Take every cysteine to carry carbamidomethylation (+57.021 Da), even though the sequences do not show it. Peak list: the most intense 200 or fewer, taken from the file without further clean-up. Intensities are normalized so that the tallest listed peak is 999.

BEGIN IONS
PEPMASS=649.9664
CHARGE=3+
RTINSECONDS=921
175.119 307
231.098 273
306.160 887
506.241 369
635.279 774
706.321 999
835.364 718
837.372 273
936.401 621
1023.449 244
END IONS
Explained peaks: 175.119 (y1+ +R); 306.160 (y2+ +M); 506.241 (y4+ +AE); 635.279 (y5+ +E); 706.321 (y6+ +A); 835.364 (y7+ +E); 1023.449 (y9+ +ST); 231.098 (internal TE)
Leading candidate: QQARPDASASTEAEAEMR
ID confidence: fairly high
Modified residues: none | Calculated mass: 1946.8752 Da | Precursor error: +1.1 ppm | Matched intensity: 84% | Bonds covered: 7 of 17 | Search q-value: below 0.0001 | Order not shown by the fragments: Q1-A9, S10-T11, A15-E16

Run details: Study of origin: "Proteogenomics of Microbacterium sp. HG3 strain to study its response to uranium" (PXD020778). The material is from Microbacterium sp. Sample conditions: strain: HG3. Digest: trypsin. The mass spectrometer used for acquisition was Q Exactive HF.